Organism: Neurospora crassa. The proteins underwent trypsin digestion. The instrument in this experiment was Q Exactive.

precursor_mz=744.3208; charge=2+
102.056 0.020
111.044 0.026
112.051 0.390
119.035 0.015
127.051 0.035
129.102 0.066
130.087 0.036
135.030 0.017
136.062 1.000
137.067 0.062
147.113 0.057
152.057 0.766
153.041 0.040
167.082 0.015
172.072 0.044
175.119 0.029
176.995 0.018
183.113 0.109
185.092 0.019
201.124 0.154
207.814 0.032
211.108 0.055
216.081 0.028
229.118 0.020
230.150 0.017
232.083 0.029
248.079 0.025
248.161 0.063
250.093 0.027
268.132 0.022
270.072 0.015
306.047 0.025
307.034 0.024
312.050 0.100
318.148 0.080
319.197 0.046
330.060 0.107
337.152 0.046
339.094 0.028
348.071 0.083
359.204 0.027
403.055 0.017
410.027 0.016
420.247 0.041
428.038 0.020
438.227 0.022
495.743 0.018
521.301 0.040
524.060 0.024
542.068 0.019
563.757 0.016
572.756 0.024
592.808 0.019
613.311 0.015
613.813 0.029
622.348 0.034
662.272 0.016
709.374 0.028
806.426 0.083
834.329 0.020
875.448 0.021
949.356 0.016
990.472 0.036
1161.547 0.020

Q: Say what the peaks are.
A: 201.124 a2, 806.426 y8, 129.102 y1-H2O, 248.161 y2, 147.113 y1, 211.108 b2-H2O, 319.197 y3, 420.247 y4, 521.301 y5, 130.087 y1-NH3, 990.472 y10-H3PO4, 622.348 y6, 709.374 y7, 268.132 b3-H2O, 438.227 y9-H3PO4++, 875.448 y9-H3PO4, 1161.547 y12-H3PO4, 102.056 a1, 229.118 b2, 495.743 y10-H3PO4++, 230.150 y2-H2O

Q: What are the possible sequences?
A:
1. EVGNDS[Phospho]PSTTTATK | 90%

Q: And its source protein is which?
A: White collar 1 protein (wc-1, Q01371), residues 1000 to 1013.

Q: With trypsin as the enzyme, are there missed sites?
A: None.